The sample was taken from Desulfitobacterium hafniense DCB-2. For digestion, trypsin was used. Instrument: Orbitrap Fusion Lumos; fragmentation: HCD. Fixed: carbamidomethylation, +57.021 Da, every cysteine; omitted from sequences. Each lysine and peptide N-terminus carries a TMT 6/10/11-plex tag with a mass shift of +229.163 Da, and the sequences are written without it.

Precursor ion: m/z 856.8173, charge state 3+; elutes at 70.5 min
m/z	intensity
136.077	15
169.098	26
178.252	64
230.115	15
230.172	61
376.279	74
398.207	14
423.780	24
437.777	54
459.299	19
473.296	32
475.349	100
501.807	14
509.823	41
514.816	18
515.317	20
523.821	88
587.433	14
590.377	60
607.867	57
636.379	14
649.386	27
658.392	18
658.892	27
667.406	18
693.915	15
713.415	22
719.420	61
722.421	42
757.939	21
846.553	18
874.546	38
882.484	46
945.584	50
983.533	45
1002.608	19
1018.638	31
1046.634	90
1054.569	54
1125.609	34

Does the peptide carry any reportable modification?
Modifications to report: none.

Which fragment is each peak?
y1 at 376.279 | y2 at 475.349 | y3 at 590.377 | y4 at 719.420 | y5 at 882.484 | y6 at 983.533 | y7 at 1054.569 | y8 at 1125.609 | b1 at 587.433 | b4 at 874.546 | b4^2+ at 437.777 | b5 at 945.584 | b5^2+ at 473.296 | b6 at 1046.634 | b6^2+ at 523.821 | b8^2+ at 607.867 | b9^2+ at 658.392 | b10^2+ at 722.421 | b11^2+ at 757.939 | b6-18^2+ at 514.816 | b9-18^2+ at 649.386 | b10-18^2+ at 713.415 | a4 at 846.553 | a6 at 1018.638 | internal-PA at 169.098 | internal-TQ at 230.115 | internal-PATQ at 398.207 | imm. Y at 136.077 | cleaved tag at 230.172 | b6-18^2+ 13C at 515.317 | b9^2+ 13C at 658.892

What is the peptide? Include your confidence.
KTGEATPATQAATYEDVK, probability 0.99

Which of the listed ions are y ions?
y1, y2, y3, y4, y5, y6, y7 and y8.

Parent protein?
Multifunctional fusion protein (secD, B8FQU8), residues 415 to 432.

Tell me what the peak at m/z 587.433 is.
Ion: b1. m/z: 587.433. Corresponds to the first residue (K), charge 1+.